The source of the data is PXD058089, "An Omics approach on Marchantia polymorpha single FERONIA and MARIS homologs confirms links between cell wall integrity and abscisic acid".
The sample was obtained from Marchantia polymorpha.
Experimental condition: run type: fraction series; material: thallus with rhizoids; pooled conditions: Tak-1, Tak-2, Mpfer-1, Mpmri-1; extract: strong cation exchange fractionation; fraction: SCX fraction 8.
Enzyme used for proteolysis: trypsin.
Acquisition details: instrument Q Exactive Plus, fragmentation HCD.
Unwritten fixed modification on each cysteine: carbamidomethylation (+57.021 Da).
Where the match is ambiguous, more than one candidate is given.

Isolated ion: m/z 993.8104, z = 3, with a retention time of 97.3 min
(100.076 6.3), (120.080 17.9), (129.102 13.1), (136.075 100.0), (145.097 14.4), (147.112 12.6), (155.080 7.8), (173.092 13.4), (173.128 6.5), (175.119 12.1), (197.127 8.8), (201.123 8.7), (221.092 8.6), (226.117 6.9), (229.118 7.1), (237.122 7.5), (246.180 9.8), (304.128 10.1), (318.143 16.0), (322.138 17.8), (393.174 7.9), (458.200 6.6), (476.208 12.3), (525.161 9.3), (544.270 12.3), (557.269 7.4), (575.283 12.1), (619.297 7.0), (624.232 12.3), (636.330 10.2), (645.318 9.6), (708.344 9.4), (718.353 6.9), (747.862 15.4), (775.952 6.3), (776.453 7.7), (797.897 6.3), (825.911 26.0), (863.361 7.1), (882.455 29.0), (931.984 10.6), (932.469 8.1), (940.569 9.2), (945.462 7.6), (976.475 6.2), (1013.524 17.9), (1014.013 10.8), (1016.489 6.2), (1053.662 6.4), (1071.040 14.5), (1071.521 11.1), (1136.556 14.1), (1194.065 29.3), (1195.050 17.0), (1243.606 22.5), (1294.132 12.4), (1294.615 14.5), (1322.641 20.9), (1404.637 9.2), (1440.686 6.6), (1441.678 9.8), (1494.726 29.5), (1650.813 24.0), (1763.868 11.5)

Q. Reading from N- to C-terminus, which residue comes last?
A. Lysine, K.

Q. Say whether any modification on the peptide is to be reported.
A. Negative.

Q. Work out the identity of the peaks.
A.
mz,ion
147.112,y1 +K
246.180,y2 +V
619.297,y5 +EDE
718.353,y6 +V
1494.726,y13
747.862,y13(2+)
1650.813,y15 +GV
825.911,y15(2+)
882.455,y16(2+) +I
931.984,y17(2+) +V
1013.524,y18(2+) +Y
1071.040,y19(2+) +D
1136.556,y20(2+) +M
1194.065,y21(2+) +D
1243.606,y22(2+) +V
1294.132,y23(2+) +T
1322.641,y24(2+) +G
173.092,b2 +AT
393.174,b4 +YG
129.102,y1-H2O
155.080,b2-H2O
318.143,b3-H2O
476.208,b5-H2O
575.283,b6-H2O
145.097,a2
173.128,internal TV-CO
201.123,internal TV
221.092,internal YG
229.118,internal VE
304.128,internal TYG-H2O
322.138,internal TYG
525.161,internal DMDY
136.075,imm(Y)

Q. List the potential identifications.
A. ATYGTVDMDYVIGVGGYELEKVEDEVK, probability 99%